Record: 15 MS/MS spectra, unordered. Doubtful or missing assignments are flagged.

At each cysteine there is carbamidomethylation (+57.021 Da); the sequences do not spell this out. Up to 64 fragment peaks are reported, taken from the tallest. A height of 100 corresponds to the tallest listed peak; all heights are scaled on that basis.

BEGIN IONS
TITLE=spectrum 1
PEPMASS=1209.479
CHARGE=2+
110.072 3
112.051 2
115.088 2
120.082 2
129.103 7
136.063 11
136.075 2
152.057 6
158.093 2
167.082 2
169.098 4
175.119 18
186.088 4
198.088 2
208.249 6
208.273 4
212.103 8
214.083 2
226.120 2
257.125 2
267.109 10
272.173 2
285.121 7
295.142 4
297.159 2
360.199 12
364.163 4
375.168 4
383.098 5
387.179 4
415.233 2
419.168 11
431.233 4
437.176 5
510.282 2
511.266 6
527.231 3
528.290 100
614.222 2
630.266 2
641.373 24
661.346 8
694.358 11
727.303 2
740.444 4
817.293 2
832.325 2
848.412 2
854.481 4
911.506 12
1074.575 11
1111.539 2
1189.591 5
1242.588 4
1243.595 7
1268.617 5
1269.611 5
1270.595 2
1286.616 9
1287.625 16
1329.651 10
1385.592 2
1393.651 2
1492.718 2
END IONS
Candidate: SS[+79.9663]GAST[+79.9663]PNYGM[+15.9949]DYGNVLPAGQR
Assignment confidence: 0.45
Other candidates: S[+79.9663]SGAST[+79.9663]PNYGM[+15.9949]DYGNVLPAGQR 0.30; SS[+79.9663]GAS[+79.9663]TPNYGM[+15.9949]DYGNVLPAGQR 0.10; S[+79.9663]SGAS[+79.9663]TPNYGM[+15.9949]DYGNVLPAGQR 0.10
The doubt is over which residue is modified.
Annotation for the first candidate: 175.119 [y1+ +R], 360.199 [y3+ +GQ], 431.233 [y4+ +A], 528.290 [y5+ +P], 641.373 [y6+ +L], 740.444 [y7+ +V], 854.481 [y8+ +N], 911.506 [y9+ +G], 1074.575 [y10+ +Y], 1189.591 [y11+ +D], 1393.651 [y13+ +GM[+15.9949]], 383.098 [b4+], 158.093 [y1-NH3+], 511.266 [y5-NH3+], 1329.651 [y13-CH4SO+], 1492.718 [y14-CH4SO+], 214.083 [b3-H3PO4+], 285.121 [b4-H3PO4+], 169.098 [internal PA], 186.088 [internal GQ], 212.103 [internal PN], 226.120 [internal PAG], 257.125 [internal AGQ], 375.168 [internal PNY], 136.075 [Y immonium]

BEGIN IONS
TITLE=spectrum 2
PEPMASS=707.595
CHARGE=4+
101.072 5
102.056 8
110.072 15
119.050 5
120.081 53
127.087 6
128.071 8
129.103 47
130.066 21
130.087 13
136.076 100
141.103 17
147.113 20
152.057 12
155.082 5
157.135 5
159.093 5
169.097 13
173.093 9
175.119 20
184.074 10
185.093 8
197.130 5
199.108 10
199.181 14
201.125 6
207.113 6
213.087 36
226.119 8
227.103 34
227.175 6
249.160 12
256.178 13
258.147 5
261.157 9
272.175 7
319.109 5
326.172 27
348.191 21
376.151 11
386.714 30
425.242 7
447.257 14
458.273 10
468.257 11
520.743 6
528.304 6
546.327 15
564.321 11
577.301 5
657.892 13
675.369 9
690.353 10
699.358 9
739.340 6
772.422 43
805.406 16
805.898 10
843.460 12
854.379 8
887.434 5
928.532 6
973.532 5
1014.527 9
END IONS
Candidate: unassigned

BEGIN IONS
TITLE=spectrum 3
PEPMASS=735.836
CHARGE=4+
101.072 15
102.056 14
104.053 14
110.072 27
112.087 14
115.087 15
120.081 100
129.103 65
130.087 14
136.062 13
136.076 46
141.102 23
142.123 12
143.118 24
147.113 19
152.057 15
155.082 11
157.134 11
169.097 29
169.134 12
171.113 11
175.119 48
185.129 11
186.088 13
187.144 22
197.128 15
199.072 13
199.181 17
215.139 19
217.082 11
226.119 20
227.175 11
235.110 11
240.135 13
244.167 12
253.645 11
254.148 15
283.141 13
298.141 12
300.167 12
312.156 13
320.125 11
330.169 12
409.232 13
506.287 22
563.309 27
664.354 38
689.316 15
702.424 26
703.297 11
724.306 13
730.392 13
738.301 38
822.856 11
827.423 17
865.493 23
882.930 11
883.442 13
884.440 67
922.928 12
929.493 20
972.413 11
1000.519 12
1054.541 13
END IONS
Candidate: not identified

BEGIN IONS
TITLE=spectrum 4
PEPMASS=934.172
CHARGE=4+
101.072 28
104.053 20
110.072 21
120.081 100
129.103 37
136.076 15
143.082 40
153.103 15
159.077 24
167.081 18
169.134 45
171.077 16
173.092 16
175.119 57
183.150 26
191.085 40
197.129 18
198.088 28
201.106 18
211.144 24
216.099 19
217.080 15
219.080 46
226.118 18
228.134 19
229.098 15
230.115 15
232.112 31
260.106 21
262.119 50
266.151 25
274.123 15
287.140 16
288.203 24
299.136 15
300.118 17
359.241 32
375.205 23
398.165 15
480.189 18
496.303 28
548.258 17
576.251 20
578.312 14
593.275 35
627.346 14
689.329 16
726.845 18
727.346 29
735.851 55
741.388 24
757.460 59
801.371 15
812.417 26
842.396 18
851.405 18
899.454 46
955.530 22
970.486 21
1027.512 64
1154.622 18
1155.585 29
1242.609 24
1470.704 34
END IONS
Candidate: unknown

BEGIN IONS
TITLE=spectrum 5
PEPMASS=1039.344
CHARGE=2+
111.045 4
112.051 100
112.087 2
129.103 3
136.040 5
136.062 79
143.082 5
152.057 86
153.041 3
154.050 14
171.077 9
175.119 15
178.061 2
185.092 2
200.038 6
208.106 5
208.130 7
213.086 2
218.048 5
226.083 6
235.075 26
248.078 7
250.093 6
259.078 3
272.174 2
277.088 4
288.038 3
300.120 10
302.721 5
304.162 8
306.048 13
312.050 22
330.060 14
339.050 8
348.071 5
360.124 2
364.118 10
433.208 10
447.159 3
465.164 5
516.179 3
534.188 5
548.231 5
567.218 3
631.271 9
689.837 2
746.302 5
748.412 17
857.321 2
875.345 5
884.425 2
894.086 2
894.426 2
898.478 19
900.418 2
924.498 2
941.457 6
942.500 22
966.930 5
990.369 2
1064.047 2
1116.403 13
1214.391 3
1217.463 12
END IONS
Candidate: SM[+15.9949]ETSLTGS[+79.9663]DEDT[+79.9663]DEER
Assignment confidence: 0.35
Other candidates: SM[+15.9949]ETS[+79.9663]LTGSDEDT[+79.9663]DEER 0.30; SM[+15.9949]ETSLT[+79.9663]GSDEDT[+79.9663]DEER 0.30
The doubt is over which residue is modified.
Annotation for the first candidate: 175.119 [y1+ +R], 304.162 [y2+ +E], 433.208 [y3+ +E], 548.231 [y4+ +D], 235.075 [b2+ +SM[+15.9949]], 364.118 [b3+ +E], 465.164 [b4+ +T], 631.271 [y5-H3PO4+], 746.302 [y6-H3PO4+], 875.345 [y7-H3PO4+], 1214.391 [y10-H3PO4+], 171.077 [b2-CH4SO+], 300.120 [b3-CH4SO+], 447.159 [b4-H2O+], 534.188 [b5-H2O+], 112.087 [R-NH3 immonium]

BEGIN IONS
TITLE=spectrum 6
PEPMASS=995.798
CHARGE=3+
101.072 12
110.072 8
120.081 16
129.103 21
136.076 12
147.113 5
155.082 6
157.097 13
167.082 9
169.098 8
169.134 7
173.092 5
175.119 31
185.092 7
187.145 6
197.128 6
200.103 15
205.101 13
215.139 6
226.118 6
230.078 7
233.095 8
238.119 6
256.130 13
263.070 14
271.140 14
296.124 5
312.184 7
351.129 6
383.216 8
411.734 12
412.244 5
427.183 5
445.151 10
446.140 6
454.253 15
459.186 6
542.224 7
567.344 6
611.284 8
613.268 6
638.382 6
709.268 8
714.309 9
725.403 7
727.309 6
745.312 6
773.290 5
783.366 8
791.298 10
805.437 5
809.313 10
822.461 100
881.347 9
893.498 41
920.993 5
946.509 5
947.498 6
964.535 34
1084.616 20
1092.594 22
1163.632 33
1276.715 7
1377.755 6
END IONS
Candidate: not identified

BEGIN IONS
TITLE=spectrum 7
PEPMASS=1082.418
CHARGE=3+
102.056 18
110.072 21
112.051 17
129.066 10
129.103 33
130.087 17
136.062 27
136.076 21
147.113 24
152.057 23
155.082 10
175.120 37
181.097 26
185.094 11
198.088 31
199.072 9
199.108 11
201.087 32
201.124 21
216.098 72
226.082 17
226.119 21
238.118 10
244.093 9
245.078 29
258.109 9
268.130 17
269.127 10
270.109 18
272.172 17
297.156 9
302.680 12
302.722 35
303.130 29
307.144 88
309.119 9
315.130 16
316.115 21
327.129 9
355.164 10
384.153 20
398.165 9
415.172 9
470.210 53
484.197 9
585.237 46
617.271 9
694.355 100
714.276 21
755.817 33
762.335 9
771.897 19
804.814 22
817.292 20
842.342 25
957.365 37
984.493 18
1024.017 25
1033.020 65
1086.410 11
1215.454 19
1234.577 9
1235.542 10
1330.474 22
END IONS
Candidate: unassigned

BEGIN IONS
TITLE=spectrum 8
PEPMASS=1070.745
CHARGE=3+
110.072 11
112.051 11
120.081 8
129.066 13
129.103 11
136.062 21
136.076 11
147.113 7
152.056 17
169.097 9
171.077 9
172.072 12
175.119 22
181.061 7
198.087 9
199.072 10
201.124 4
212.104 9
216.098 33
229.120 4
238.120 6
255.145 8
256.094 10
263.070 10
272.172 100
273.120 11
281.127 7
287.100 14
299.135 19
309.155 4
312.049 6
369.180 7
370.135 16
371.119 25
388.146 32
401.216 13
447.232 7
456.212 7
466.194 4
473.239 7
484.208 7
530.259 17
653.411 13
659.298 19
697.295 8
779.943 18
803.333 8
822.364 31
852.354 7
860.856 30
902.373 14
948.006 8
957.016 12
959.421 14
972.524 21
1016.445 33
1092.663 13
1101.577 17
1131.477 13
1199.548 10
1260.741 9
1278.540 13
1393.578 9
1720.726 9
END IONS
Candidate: no confident match

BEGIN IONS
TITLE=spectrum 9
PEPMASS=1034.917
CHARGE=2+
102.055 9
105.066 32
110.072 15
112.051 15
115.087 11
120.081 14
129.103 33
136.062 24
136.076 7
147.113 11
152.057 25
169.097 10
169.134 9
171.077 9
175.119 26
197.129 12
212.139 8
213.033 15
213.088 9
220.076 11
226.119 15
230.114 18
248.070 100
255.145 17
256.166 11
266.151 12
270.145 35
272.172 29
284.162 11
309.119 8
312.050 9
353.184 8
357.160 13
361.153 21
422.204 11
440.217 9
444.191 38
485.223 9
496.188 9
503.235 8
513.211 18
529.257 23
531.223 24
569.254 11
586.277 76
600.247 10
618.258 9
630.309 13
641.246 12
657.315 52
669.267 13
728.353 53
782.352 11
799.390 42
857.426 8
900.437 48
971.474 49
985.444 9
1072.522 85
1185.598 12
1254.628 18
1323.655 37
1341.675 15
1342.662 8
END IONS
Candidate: none found

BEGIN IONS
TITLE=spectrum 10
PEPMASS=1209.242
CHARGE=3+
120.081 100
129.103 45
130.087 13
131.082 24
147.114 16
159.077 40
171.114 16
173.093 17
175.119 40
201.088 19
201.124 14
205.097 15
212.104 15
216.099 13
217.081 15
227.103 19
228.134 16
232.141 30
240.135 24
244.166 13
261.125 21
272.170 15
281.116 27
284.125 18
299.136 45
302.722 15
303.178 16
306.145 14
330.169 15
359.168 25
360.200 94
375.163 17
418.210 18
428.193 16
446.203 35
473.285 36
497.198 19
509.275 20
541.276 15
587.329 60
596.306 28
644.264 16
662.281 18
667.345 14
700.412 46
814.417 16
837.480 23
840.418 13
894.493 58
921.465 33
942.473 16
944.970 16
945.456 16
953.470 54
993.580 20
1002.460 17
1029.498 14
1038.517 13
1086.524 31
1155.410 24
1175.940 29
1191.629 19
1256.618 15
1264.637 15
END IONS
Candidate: no peptide assigned

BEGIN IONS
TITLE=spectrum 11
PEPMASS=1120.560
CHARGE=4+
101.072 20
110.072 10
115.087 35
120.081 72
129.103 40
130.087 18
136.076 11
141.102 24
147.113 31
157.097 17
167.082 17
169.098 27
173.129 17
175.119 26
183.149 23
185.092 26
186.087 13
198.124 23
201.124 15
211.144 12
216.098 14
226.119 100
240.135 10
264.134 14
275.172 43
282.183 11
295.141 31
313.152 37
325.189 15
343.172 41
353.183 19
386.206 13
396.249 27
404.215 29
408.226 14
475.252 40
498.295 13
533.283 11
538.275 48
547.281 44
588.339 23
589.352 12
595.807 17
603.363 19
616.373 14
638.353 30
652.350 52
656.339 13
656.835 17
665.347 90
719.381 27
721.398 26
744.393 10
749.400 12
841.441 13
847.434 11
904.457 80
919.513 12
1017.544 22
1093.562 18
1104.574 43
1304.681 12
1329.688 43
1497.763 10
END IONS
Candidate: unidentified

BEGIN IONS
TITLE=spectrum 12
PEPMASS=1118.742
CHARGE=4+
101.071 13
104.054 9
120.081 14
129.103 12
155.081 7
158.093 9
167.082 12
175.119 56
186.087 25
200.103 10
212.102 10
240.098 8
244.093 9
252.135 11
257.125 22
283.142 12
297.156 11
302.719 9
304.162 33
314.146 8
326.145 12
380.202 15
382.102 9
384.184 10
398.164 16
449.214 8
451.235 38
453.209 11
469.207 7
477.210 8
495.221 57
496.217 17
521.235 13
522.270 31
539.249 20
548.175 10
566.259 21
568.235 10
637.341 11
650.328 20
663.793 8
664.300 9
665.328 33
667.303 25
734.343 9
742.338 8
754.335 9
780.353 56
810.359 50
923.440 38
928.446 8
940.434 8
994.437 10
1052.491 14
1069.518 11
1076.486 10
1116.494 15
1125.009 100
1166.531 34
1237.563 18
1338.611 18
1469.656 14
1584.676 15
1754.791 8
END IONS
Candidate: unknown

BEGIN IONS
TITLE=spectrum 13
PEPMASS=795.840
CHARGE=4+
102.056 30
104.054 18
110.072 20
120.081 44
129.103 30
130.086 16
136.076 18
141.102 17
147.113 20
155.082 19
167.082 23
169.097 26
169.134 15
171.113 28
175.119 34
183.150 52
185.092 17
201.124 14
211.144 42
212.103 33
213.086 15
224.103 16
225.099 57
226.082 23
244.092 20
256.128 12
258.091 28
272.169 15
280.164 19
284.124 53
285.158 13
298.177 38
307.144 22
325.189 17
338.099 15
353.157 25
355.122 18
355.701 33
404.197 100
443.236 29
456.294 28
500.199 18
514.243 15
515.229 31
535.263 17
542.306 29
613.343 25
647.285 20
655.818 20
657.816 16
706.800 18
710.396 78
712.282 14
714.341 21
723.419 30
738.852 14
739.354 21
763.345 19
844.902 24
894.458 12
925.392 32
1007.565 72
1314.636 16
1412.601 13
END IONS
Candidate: not identified

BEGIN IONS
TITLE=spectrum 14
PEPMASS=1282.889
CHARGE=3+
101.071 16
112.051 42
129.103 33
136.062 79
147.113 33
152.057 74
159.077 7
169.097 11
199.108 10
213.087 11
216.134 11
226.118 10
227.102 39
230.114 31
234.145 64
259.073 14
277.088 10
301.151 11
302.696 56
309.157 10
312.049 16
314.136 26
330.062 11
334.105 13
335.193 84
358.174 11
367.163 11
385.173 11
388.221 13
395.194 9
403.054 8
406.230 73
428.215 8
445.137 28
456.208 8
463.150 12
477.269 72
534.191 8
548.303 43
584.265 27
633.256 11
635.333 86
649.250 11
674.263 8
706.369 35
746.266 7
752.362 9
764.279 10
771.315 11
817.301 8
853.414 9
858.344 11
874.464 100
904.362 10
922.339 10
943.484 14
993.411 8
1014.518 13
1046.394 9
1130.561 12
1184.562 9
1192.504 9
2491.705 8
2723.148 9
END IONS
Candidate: not identified

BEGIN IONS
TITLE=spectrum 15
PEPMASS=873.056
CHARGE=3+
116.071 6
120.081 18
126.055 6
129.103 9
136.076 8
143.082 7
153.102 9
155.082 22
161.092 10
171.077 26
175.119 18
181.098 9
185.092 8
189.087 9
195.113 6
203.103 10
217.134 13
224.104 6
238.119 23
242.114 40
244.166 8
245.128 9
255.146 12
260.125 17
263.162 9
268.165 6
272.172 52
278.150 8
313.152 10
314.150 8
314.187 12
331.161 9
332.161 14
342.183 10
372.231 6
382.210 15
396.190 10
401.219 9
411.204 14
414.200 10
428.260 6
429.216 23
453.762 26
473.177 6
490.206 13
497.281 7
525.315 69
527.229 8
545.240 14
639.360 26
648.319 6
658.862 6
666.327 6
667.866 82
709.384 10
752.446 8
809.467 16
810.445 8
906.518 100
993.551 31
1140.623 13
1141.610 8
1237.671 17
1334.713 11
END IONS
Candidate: no peptide assigned

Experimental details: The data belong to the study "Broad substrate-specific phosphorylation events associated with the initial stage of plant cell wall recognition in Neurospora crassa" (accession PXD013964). The sample is from Neurospora crassa. Analysis was carried out on Q Exactive.